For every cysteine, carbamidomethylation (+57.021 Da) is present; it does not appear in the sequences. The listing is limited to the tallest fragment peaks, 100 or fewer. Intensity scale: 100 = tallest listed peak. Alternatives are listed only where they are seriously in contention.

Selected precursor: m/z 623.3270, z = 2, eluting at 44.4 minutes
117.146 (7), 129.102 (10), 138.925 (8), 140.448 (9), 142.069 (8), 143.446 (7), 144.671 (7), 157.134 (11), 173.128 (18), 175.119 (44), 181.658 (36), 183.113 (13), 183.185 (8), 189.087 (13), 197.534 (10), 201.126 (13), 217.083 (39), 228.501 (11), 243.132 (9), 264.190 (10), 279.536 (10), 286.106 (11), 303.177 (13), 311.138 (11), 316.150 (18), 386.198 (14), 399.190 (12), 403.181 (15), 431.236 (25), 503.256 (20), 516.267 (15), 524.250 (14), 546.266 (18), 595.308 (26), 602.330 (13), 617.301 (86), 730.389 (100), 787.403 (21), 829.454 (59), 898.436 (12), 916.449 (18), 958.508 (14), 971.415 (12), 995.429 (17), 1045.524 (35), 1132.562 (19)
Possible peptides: {"LSSEVIADQQR": 0.99}
Modifications: none | Elemental formula: C51H88N16O20 | Calculated mass: 1244.6361 Da | Precursor mass error: +2.7 ppm | Intensity explained: 62% | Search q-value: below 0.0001 | Protein: D-glycero-alpha-D-manno-heptose 7-phosphate kinase (hddA, O53637)
Ions assigned:
y1 175.119
y2 303.177
y3 431.236
y4 546.266
y5 617.301
y6 730.389
y7 829.454
y8 958.508
y9 1045.524
y10 1132.562
b2 201.126
b5 516.267
b2-H2O 183.113
b4-H2O 399.190
a2 173.128
int SE-CO 189.087
int SE 217.083
int SEV 316.150
int SSEV 403.181

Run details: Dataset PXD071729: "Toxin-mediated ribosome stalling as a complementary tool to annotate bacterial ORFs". Biological source: Mycobacterium tuberculosis H37Rv. Proteins were proteolysed with trypsin. Recorded on Orbitrap Eclipse.